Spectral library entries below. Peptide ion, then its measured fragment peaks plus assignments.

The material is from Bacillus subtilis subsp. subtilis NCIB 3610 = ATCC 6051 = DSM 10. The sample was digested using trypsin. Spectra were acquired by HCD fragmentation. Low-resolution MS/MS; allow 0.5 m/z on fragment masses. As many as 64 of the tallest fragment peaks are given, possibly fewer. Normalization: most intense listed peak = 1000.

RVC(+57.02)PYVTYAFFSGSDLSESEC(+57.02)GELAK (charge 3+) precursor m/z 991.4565
1) 1110.47   1000 b9
2) 511.35   590
3) 555.87   516 b9^2+
4) 1109.42   507 y10
5) 1111.45   440 b9 13C
6) 893.30   394 y8
7) 677.24   383 y6
8) 775.31   375 b6
9) 876.27   336 b7 or b15^2+
10) 331.23   288 y3
11) 429.79   281
12) 347.16   242
13) 218.17   233 y2
14) 520.39   221 b8^2+
15) 517.25   218 y5
16) 1023.19   194
17) 1022.24   191 y9
18) 1039.63   190
19) 416.14   189 b3
20) 858.26   185 y16^2+ or b7-18
21) 894.49   182 y8 13C
22) 776.34   175 b6 13C
23) 460.17   172 y4
24) 630.00   165
25) 676.20   164 b5
26) 1112.47   160
27) 825.15   136
28) 235.12   133
29) 1082.54   130
30) 438.37   127
31) 747.20   127
32) 859.23   123
33) 1040.55   117
34) 512.79   116
35) 629.20   114 b10^2+
36) 678.17   109 y6 13C
37) 483.00   102
38) 494.18   100
39) 877.68   97
40) 793.38   97
41) 720.10   97
42) 260.17   96
43) 439.13   94
44) 217.04   91
45) 227.20   91
46) 237.19   91
47) 329.08   88
48) 267.21   87
49) 201.19   85
50) 355.12   83
51) 265.14   81
52) 425.16   80
53) 1004.22   78 y9-18
54) 382.08   78
55) 442.04   77
56) 1113.49   76
57) 547.24   73
58) 417.10   73 b3 13C
59) 476.04   72
60) 430.83   71
61) 721.14   71
62) 959.90   71
63) 641.18   71
64) 243.09   69
Match confidence: near certain, 99%

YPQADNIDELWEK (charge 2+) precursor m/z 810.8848
1) 226.18   1000
2) 729.72   971 y12^2+
3) 462.10   802 y3
4) 233.16   712 a2
5) 258.13   702
6) 575.19   587 y4 or b5
7) 276.17   501 y2
8) 412.07   485
9) 463.17   460
10) 297.14   412
11) 705.29   397
12) 261.10   397 b2
13) 704.20   389 y5
14) 721.19   359
15) 820.20   359
16) 1047.29   328
17) 802.57   326
18) 576.32   311
19) 1162.59   306
20) 316.12   301
21) 730.68   299
22) 298.13   298
23) 413.15   292
24) 524.95   282
25) 819.11   274 y6
26) 793.08   268
27) 301.10   265
28) 358.25   260
29) 672.97   258
30) 259.13   237
31) 712.21   230
32) 244.05   228
33) 300.10   228
34) 227.08   226
35) 794.27   220
36) 754.19   218
37) 231.11   213
38) 640.08   207
39) 883.22   206
40) 234.22   203
41) 527.11   202
42) 526.12   201
43) 277.19   199
44) 481.02   198
45) 1161.48   198 y9
46) 371.19   194 b3-18
47) 240.16   193
48) 429.14   188
49) 490.78   186
50) 755.28   186
51) 587.10   184
52) 389.06   175 b3
53) 639.10   173
54) 932.38   171 y7
55) 933.57   169
56) 201.02   168
57) 1046.24   165 b9 or y8
58) 423.22   165
59) 686.16   162
60) 701.09   161
61) 266.99   158
62) 390.10   158
63) 540.40   158
64) 366.17   158
Match confidence: near certain, 99%